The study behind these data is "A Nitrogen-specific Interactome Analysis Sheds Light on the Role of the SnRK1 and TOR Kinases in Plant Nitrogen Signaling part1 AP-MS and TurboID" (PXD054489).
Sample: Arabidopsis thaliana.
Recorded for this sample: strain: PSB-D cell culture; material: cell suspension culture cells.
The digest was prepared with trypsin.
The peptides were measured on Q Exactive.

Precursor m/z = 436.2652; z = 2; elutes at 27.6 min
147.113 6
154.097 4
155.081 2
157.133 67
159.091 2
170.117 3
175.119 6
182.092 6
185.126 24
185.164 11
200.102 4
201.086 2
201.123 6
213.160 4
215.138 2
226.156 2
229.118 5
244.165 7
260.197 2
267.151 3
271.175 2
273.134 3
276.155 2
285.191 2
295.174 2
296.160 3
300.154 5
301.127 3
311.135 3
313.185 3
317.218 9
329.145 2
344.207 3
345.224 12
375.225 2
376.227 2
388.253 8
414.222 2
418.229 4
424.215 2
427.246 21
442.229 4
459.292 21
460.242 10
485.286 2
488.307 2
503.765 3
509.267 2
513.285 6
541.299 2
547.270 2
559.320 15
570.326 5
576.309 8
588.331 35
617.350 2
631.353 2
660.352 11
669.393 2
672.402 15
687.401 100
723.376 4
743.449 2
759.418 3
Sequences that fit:
1) LAIDQALK (0.90)
Mods: none; Formula: C39H70N10O12; Calculated monoisotopic mass: 870.5175 Da; Mass error: -1.9 ppm; Intensity explained: 48%; Cleavages seen: 5 of 7; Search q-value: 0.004
Peaks accounted for: y1+ +K = 147.113, y2+ +L = 260.197, y4+ +QA = 459.292, y6+ +ID = 687.401, y6++ = 344.207, b2+ +LA = 185.126, b5+ +IDQ = 541.299, y6-H2O+ = 669.393, a2+ = 157.133, internal QA = 200.102, internal ID-CO = 201.123, internal ID = 229.118, internal AID = 300.154, internal QAL = 313.185